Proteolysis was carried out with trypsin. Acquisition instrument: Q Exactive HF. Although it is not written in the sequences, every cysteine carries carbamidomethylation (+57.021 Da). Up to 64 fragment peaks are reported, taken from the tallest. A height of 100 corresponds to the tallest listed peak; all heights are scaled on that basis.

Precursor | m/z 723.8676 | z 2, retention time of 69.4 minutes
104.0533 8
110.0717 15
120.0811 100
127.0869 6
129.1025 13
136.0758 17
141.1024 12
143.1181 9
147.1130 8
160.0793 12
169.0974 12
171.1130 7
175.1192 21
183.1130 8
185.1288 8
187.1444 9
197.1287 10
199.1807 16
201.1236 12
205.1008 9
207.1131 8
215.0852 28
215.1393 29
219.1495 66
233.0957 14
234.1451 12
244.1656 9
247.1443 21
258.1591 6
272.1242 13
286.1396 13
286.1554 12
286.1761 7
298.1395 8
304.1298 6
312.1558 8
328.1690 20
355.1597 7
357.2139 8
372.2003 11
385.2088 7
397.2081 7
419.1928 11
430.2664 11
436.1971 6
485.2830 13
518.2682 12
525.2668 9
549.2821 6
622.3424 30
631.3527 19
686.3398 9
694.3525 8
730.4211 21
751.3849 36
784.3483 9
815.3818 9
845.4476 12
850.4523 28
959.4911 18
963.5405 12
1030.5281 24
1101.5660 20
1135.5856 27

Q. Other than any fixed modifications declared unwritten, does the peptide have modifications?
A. None.

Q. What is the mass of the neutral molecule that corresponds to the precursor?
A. 1445.721 Da, where the mass equals 2 times (m/z − 1.00728).

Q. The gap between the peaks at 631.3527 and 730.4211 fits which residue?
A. The gap comes to 99.0684. The residue that fits is valine (V), residue mass 99.0684.

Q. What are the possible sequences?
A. MTLAANDVINGATR
Assignment confidence: 90%

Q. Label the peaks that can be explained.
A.
175.1192 → y1
518.2682 → y5
631.3527 → y6
730.4211 → y7
845.4476 → y8
959.4911 → y9
1030.5281 → y10
1101.5660 → y11
233.0957 → b2
258.1591 → y2-H2O
215.0852 → b2-H2O
328.1690 → b3-H2O
205.1008 → a2
286.1761 → TLA internal
357.2139 → TLAA internal
104.0533 → Imm-M